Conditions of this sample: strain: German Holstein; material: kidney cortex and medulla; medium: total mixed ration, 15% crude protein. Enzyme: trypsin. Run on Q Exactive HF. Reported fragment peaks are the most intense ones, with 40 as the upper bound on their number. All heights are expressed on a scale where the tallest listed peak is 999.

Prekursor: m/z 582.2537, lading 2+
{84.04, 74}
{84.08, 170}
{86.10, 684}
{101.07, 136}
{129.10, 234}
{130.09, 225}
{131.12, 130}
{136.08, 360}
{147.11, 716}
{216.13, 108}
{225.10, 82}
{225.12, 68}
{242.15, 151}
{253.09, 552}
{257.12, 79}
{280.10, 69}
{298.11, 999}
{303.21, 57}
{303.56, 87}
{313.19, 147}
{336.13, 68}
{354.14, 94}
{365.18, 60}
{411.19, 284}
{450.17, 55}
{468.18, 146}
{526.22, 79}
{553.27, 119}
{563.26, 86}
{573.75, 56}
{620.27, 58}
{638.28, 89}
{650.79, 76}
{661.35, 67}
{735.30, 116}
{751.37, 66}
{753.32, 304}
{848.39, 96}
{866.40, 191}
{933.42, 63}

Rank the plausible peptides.
DHTGGIGDIC[Trioxidation]K (highly likely)

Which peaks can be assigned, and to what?
y2 (298.11) | y1 (147.11) | imm. L/I (86.10) | b2 (253.09) | b8 (753.32) | y3 (411.19) | y1-H2O (129.10) | y1-NH3 (130.09) | b9 (866.40) | imm. K-NH3 (84.08) | b5 (468.18) | b8-H2O (735.30) | b9-H2O (848.39) | b3 (354.14) | b7 (638.28) | b6-H2O (563.26) | a2 (225.10) | y4 (526.22) | y2-H2O (280.10) | b3-H2O (336.13) | b7-H2O (620.27) | b5-H2O (450.17)

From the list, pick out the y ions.
y1, y2, y3 and y4.

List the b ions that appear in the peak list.
b2, b3, b5, b7, b8 and b9.

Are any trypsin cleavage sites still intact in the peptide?
No missed sites.